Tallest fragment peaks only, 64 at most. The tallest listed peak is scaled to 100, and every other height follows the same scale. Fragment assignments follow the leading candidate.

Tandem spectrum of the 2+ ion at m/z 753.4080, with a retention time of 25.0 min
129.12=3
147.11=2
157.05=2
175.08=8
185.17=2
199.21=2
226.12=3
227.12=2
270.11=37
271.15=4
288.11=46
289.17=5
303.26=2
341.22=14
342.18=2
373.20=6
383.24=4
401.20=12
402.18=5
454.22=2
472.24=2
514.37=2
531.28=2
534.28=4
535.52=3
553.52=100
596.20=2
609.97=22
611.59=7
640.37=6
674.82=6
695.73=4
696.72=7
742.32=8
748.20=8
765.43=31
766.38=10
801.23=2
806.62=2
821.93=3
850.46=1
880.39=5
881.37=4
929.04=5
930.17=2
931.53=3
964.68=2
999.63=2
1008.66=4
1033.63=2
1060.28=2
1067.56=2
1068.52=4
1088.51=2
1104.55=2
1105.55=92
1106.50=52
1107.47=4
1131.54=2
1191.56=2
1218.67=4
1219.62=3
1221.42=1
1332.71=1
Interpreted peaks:
270.11 b3-H2O
288.11 b3
303.26 y2
373.20 a4
401.20 b4
531.28 y4
553.52 y9++
609.97 y10++
765.43 y6
766.38 y6 13C
880.39 y7
1104.55 b10
1105.55 y9
1106.50 y9 13C
1218.67 y10
1219.62 y10 13C
Suggested sequence: SSIIPQDPHEVKR [0.99]
Mods: none
Chemical formula: C65H108N20O21
Calculated mass: 1504.7998 Da
Precursor mass error: +1.1 ppm
Share of listed intensity explained: 71%
Bonds covered: 7 of 12
Source protein: DmX-like protein 2 (Dmxl2, Q8BPN8)
Protein's organism: Mus musculus
Observed mass: 1504.801 Da
Order not shown by the fragments: S1-I3, P5-Q6, P8-H9, K12-R13

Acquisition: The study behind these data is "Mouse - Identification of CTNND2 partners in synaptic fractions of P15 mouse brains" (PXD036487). The analysed material came from Mus musculus. Brain subcellular fractionation gave CHAPS-solubilised synaptic membranes; co-IP used anti-CTNND2 or IgG cross-linked to protein G magnetic beads; on-bead trypsin/LysC digestion; C18 StageTip desalting; LC-MS/MS on an Orbitrap Fusion. Sample details: strain: Swiss; material: brain synaptic membrane fraction; time: postnatal day 15. Digestion enzyme: trypsin. Instrument = Orbitrap Fusion; fragmentation = HCD. Expect fragment mass errors of up to 0.5 m/z.